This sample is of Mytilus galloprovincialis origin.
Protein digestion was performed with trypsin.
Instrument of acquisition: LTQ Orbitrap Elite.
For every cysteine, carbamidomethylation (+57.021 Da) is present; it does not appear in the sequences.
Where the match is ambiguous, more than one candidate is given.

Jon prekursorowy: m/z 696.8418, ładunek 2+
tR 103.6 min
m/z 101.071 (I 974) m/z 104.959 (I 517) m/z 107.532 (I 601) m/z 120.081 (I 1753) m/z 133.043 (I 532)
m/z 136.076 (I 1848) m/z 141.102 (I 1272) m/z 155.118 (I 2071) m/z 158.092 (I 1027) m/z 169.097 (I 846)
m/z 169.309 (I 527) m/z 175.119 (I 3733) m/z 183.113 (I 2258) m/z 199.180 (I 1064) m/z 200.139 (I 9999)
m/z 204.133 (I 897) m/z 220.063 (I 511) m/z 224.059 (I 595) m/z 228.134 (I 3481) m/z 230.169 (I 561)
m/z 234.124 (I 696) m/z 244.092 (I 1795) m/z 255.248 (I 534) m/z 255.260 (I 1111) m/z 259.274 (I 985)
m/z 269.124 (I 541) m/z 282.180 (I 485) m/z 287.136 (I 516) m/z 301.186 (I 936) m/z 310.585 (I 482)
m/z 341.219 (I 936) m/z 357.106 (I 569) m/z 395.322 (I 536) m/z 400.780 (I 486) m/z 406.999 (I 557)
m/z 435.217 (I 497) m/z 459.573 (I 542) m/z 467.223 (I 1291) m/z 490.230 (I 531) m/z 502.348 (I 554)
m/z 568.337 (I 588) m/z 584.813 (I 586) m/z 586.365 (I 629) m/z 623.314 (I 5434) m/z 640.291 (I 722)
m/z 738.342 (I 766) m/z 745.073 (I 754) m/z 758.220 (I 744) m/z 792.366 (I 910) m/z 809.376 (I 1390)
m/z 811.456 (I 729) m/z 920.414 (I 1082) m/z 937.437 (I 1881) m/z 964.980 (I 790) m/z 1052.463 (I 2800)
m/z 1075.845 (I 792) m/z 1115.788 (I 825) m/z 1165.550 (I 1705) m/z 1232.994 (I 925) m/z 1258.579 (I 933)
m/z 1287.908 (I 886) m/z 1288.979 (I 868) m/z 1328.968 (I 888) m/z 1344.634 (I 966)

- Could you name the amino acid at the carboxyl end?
  Arginine (R)

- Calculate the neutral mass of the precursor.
  1391.669 Da, i.e. (m/z − 1.00728) × 2.

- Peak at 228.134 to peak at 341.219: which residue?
  Delta = 113.085; match: leucine or isoleucine (L/I) (residue mass 113.084).

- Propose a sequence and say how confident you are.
    NLIDQADGVYER (0.99)

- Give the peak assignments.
  Imm-Q: 101.071
Imm-Y: 136.076
y1-NH3+: 158.092
y1+: 175.119
a2+: 200.139
b2+: 228.134
internal DQ: 244.092
y2-NH3+: 287.136
b3+: 341.219
y3+: 467.223
y5+: 623.314
y6+: 738.342
y7+: 809.376
y8-NH3+: 920.414
y8+: 937.437
y9+: 1052.463
y10+: 1165.550

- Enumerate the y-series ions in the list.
  y1, y3, y5, y6, y7, y8, y9 and y10.

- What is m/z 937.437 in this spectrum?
  The ion y8+ gives the peak at m/z 937.437; it corresponds to the last 8 residues (QADGVYER), charge 1+.

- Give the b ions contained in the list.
  b2 and b3.

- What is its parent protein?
  Phosphoinositide phospholipase C (MGAL_10B076822, A0A8B6DQJ6), residues 961 to 972.